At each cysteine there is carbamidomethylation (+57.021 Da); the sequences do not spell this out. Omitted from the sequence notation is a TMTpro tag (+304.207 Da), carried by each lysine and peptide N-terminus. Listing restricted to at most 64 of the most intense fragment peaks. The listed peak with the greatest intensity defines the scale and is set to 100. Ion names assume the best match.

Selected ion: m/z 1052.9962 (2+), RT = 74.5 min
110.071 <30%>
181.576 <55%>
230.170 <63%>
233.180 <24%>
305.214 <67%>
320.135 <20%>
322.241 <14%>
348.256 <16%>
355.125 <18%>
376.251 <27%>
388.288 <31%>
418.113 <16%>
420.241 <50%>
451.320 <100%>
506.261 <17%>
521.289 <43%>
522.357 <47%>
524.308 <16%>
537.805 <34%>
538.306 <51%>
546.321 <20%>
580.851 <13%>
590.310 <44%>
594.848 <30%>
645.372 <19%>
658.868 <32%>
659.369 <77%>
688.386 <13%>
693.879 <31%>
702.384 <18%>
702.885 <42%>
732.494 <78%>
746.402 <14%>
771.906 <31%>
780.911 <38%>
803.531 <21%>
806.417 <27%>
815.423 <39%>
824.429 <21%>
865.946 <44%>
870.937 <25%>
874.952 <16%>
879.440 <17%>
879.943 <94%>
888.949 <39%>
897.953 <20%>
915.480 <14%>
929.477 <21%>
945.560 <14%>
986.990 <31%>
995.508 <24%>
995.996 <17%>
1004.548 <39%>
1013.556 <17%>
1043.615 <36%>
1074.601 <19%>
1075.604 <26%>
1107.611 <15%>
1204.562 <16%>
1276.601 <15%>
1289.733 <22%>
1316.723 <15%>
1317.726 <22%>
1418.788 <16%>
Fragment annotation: 110.071 immonium H, 305.214 intact tag, 658.868 b_8(2+), 702.384 b_9(2+), 945.560 b_5, 1074.601 b_6, 1316.723 b_8, 1317.726 b_8 13C
Suggested sequence: FRISHELESSSS(+79.97)EVN
Match confidence: possible
Alternative assignments: FRISHELESSS(+79.97)SEVN, unlikely; FRISHELESS(+79.97)SSEVN, unlikely
Too few site-determining ions to place the modification firmly.
Taxon: Mus musculus
Precursor neutral mass: 2103.978 Da

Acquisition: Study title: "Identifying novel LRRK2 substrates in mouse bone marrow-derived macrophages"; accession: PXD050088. Sampled organism(s): Mus musculus. The sample: material: bone marrow-derived macrophages. Protein digestion was performed with trypsin. Instrument: Orbitrap Eclipse; fragmentation: HCD.